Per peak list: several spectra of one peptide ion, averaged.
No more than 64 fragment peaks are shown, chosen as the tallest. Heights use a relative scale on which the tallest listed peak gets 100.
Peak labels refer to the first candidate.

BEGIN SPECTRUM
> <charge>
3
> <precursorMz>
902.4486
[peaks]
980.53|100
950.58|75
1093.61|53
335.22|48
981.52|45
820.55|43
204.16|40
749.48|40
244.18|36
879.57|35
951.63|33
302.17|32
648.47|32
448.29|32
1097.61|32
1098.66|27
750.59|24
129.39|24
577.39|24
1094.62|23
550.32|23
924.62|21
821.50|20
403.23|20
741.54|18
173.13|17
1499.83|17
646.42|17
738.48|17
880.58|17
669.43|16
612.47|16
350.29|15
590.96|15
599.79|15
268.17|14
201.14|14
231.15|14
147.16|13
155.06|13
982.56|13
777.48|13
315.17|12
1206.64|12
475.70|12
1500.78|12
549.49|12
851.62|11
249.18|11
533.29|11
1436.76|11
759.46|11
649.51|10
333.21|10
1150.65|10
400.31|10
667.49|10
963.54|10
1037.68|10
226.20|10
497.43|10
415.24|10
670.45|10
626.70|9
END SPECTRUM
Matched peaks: {"y1": 147.16, "y2": 204.16, "b4^2": 249.18, "y3": 335.22, "b3": 350.29, "y4": 448.29, "b4": 497.43, "b10^2": 549.49, "y5": 577.39, "b11^2": 599.79, "b5": 612.47, "y6": 648.47, "y6 13C": 649.51, "b6": 669.43, "a7": 738.48, "b14-H2O^2": 741.54, "y7": 749.48, "y8": 820.55, "y8 13C": 821.50, "b8": 879.57, "b8 13C": 880.58, "b9": 950.58, "b9 13C": 951.63, "y9-NH3": 963.54, "y9": 980.53, "y9 13C": 981.52, "y10": 1093.61, "y10 13C": 1094.62, "b10": 1097.61, "b10 13C": 1098.66, "y11": 1206.64, "y13": 1436.76, "b14": 1499.83, "b14 13C": 1500.78}
Interpretation: LVHFDGPLAFTADDLLC(cam)ATAEIMGK, 99%
PTMs: carbamidomethylation on C17 | Calculated mass: 2704.3241 Da | Residues the ladder does not order: L1-H3, P7-L8

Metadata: Sample from Zea mays. Fragmentation type: HCD. Low-resolution MS/MS; allow 0.5 m/z on fragment masses.